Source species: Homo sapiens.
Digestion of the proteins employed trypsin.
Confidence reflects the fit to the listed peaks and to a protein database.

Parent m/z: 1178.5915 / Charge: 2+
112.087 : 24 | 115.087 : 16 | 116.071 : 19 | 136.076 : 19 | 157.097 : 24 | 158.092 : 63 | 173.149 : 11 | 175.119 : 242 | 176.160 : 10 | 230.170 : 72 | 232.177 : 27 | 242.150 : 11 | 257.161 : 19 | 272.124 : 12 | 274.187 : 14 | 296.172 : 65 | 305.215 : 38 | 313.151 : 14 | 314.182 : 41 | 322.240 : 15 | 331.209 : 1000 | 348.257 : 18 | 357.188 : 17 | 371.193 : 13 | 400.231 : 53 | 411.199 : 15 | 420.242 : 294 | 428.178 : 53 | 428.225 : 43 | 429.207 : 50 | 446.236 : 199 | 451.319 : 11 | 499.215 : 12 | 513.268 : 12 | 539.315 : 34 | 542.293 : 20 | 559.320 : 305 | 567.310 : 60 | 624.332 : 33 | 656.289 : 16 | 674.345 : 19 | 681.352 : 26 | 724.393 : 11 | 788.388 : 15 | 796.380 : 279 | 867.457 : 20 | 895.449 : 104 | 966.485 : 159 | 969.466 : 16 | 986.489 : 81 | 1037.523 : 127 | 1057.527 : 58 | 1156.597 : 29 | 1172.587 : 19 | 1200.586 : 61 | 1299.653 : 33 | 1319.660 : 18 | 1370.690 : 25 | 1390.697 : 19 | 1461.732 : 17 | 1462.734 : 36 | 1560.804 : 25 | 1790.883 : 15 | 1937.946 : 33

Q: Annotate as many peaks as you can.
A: y(1) +R at 175.119 | y(2) +V at 274.187 | y(3) +G at 331.209 | y(4) +N[+0.9840] at 446.236 | y(5) +L at 559.320 | y(6) +D at 674.345 | y(7) +N at 788.388 | y(9) +PT at 986.489 | y(10) +A at 1057.527 | y(11) +V at 1156.597 | y(12) +Y at 1319.660 | y(13) +A at 1390.697 | y(14) +A at 1461.732 | y(15) +V at 1560.804 | b(1) +[+304.2071]-D at 420.242 | b(2) +F at 567.310 | b(3) +G at 624.332 | b(4) +G at 681.352 | b(5) +D at 796.380 | b(6) +V at 895.449 | b(7) +A at 966.485 | b(8) +A at 1037.523 | b(9) +Y at 1200.586 | b(10) +V at 1299.653 | b(11) +A at 1370.690 | y(1)-NH3 at 158.092 | y(2)-NH3 at 257.161 | y(3)-NH3 at 314.182 | y(4)-H2O at 428.225 | y(4)-NH3 at 429.207 | y(5)-NH3 at 542.293 | y(9)-NH3 at 969.466 | a(2) at 539.315 | a(6) at 867.457 | a(9) at 1172.587 | int. GV at 157.097 | int. VAA at 242.150 | int. GDV at 272.124 | int. PTN at 313.151 | int. PTND at 428.178 | int. PTNDLN[+0.9840] at 656.289 | immonium R-NH3 at 112.087 | immonium Y at 136.076 | cleaved tag at 305.215

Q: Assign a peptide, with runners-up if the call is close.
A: [+304.2071]-DFGGDVAAYVAPTNDLN[+0.9840]GVR
Certainty: 99%